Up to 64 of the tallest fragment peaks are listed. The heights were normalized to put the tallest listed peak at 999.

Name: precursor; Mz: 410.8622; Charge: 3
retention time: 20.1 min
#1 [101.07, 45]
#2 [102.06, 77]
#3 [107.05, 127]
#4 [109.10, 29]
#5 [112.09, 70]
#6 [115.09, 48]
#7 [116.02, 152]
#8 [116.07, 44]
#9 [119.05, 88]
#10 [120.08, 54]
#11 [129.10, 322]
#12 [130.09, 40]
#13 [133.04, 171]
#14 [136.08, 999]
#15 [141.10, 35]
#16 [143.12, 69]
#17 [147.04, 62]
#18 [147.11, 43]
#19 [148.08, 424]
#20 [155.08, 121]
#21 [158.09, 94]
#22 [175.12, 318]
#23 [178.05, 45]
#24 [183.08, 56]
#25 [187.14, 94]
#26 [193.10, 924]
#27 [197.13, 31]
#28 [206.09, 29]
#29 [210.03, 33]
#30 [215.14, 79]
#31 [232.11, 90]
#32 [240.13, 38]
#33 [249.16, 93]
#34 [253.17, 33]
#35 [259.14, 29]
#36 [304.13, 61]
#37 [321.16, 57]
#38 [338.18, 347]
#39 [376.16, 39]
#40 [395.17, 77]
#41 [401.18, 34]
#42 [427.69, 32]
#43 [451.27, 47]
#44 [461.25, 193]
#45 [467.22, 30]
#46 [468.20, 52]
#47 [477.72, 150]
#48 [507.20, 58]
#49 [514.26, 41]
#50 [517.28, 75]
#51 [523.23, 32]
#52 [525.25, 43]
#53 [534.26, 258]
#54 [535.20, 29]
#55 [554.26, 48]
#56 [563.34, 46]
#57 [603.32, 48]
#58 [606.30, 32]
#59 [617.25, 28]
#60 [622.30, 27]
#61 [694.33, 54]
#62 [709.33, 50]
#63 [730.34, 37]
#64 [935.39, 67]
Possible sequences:
1) YIREDSEYR	almost certain, 99%
Molecular formula: C53H79N15O19
Calculated monoisotopic mass: 1229.5677 Da
Precursor mass error: -2.3 ppm
Matched intensity: 38%
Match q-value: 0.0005
Neutral mass: 1229.565 Da
Order not fixed by the main ion series: R3-D5
Ions assigned: y1 (175.12), y2 (338.18), y3 (467.22), y4 (554.26), y7²⁺ (477.72), y8²⁺ (534.26), y1-NH3 (158.09), y2-NH3 (321.16), y8-H2O²⁺ (525.25), b2-H2O (259.14), a2 (249.16), RED internal (401.18), IRED internal (514.26), imm(E) (102.06), imm(R-NH3) (112.09), imm(Y) (136.08)

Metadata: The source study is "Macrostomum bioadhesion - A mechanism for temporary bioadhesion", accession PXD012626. The biological material was derived from Macrostomum lignano. The peptides come from proteins digested with trypsin. Instrument used: Q Exactive. Fragmentation used: HCD.